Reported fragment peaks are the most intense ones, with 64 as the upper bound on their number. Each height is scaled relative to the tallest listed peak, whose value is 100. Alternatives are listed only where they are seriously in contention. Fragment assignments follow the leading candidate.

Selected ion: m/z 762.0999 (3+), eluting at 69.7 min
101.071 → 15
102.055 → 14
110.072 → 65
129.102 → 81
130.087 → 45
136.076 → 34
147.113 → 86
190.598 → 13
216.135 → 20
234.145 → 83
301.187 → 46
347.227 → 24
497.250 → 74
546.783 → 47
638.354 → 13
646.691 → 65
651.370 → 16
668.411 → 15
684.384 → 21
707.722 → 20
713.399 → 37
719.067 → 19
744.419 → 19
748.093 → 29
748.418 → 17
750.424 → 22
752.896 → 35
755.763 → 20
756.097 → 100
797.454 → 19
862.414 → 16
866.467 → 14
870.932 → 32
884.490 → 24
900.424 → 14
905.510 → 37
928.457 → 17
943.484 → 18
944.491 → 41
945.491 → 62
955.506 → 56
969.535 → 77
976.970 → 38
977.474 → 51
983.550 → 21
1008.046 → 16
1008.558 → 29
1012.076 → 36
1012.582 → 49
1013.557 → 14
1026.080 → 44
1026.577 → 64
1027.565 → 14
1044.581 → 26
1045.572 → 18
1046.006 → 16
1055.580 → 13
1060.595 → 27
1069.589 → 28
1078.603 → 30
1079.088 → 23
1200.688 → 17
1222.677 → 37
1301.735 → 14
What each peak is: 147.113 [y1+] | 234.145 [y2+] | 347.227 [y3+] | 638.354 [y5+] | 1044.581 [y8+] | 1200.688 [y10+] | 1301.735 [y11+] | 651.370 [y11++] | 744.419 [y13++] | 1008.046 [y18++] | 668.411 [b6+] | 797.454 [b7+] | 884.490 [b8+] | 983.550 [b9+] | 905.510 [b16++] | 969.535 [b17++] | 1026.080 [b18++] | 1069.589 [b19++] | 129.102 [y1-H2O+] | 130.087 [y1-NH3+] | 216.135 [y2-H2O+] | 1026.577 [y8-H2O+] | 1027.565 [y8-NH3+] | 866.467 [b8-H2O+] | 1222.677 [b12-H2O+] | 1060.595 [b19-H2O++] | 756.097 [parent-H2O+++] | 101.071 [immonium Q] | 102.055 [immonium E] | 110.072 [immonium H] | 136.076 [immonium Y]
Candidate peptides: {"IRGIVEESVTGVHRLYQLSK": "99%"}
Molecular formula: C101H170N30O30; Matched intensity: 52%; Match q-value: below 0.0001; Species: Mus musculus; Order not fixed by the main ion series: I1-R2, G3-E6, G11-V12, H13-L15

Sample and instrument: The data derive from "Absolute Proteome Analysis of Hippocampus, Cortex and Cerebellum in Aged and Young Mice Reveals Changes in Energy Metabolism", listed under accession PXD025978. The material is from Mus musculus. Recorded for this sample: strain: C57BL/10J; extract: SDS lysate, MED FASP LysC and trypsin digest. Cleaved with trypsin. Data were collected with HCD fragmentation on Q Exactive HF.